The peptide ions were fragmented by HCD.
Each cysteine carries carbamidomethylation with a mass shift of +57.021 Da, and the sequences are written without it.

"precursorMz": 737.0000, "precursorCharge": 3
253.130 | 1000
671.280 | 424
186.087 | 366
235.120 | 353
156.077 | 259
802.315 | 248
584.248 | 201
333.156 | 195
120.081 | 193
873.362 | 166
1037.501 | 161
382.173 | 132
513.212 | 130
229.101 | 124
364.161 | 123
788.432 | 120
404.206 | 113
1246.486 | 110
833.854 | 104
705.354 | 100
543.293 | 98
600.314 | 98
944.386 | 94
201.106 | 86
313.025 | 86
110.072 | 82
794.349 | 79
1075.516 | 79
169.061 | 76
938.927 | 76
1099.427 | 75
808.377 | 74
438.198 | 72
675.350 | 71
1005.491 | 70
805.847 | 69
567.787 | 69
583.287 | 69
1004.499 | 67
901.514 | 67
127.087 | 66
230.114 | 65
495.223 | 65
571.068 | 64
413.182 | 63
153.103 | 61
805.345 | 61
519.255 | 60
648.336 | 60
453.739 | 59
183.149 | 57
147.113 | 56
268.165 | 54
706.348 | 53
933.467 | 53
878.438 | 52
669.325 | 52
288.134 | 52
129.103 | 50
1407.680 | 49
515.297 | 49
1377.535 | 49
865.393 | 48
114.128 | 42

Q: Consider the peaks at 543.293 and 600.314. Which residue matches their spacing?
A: Here the gap is 57.021, a match for glycine (G) with its residue mass of 57.021.

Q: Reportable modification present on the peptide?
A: None.

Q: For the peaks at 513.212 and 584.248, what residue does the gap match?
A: The gap amounts to 71.036; the matching residue is alanine (A) at residue mass 71.037.

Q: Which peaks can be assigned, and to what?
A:
156.077	y1 +H
253.130	y2 +P
382.173	y3 +E
513.212	y4 +M
584.248	y5 +A
671.280	y6 +S
802.315	y7 +M
873.362	y8 +A
944.386	y9 +A
805.345	y16²⁺
833.854	y17²⁺ +G
938.927	y19²⁺ +PL
186.087	b2 +AN
333.156	b3 +F
543.293	b5 +PL
600.314	b6 +G
1037.501	b11
1407.680	b15
235.120	y2-H2O
364.161	y3-H2O
169.061	b2-NH3
413.182	b4-NH3
583.287	b6-NH3
515.297	a5
201.106	int PM-CO
229.101	int PM
268.165	int PLG
438.198	int PGPEG
110.072	immonium H
120.081	immonium F
805.847	y16²⁺ iso1

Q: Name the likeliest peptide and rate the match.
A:
1) ANFPLGPGPEGPMAAMSAMEPH - confident, 99%

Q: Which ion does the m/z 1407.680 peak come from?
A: Assignment for m/z 1407.680: b15, i.e. the first 15 residues (ANFPLGPGPEGPMAA), charge 1+.